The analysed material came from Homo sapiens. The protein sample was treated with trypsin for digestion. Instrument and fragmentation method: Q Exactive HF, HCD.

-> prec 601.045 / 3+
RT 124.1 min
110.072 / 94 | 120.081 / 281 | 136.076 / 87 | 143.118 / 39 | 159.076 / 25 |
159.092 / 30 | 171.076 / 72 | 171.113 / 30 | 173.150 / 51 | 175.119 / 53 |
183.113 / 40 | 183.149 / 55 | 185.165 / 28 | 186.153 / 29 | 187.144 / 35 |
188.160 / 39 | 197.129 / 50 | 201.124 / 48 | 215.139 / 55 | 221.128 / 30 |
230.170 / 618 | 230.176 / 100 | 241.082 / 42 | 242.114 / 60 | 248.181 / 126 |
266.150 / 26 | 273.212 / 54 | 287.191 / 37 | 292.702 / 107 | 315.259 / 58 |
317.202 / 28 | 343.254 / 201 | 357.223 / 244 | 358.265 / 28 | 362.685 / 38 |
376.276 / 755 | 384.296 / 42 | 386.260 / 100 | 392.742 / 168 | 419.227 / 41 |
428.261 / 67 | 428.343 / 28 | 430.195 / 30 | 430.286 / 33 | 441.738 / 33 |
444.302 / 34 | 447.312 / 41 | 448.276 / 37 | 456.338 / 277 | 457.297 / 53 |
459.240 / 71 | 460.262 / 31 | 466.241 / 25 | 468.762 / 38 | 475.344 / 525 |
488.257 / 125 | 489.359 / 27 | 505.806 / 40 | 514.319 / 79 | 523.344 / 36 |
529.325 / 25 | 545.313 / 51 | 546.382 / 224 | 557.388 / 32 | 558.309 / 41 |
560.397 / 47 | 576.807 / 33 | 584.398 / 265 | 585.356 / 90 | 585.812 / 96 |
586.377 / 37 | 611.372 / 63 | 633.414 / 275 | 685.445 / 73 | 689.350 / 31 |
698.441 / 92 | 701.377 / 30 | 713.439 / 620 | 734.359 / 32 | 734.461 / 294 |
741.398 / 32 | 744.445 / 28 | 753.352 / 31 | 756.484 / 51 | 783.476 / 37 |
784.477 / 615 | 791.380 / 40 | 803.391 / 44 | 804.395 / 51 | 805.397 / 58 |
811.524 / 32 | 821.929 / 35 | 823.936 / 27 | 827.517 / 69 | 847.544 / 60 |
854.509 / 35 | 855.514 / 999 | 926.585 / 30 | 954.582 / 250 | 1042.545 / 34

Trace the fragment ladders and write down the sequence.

The precursor has m/z 601.045 and charge 3+, which gives a neutral mass of 1800.113 Da.

y ladder (C-terminus first), start = water + proton (19.018):
y1 376.276: +357.258 = K(+229.16)
y2 475.344: +99.068 = V
y3 546.382: +71.038 = A
y4 633.414: +87.032 = S
y5 734.461: +101.047 = T
y6 847.544: +113.083 = L/I
From the last y ion to the whole peptide (MH+): 953.58 = a stretch of undetermined residues

b ions in order from the N-terminus, measured from a proton (1.007):
b1 343.254: +342.247 = L/I with the terminal +229.16
b2 456.338: +113.084 = L/I
b3 584.398: +128.060 = Q
b4 713.439: +129.041 = E
b5 784.477: +71.038 = A
b6 855.514: +71.037 = A
b7 954.582: +99.068 = V

We match the spectrum to [TMT6plex]-LIQEAAVLTSAVK[TMT6plex], calculated mass 1800.113 Da. The steps do not tell L from I, so the letters chosen there are not shown by the ladders.

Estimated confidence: 99%
What each peak is: internal AV-CO (143.12); internal SA (159.08); internal AV (171.11); internal LT-CO (187.14); internal LT-H2O (197.13); internal LT (215.14); tag ion (230.17); a(1) (315.26); b(1) (343.25); y(1)-H2O (358.27); y(1) (376.28); a(2) (428.34); b(2) (456.34); y(2) (475.34); y(3) (546.38); b(3) (584.40); y(4) (633.41); a(4) (685.45); b(4) (713.44); y(5) (734.46); a(5) (756.48); b(5) (784.48); a(6) (827.52); y(6) (847.54); b(6) (855.51); a(7) (926.59); b(7) (954.58)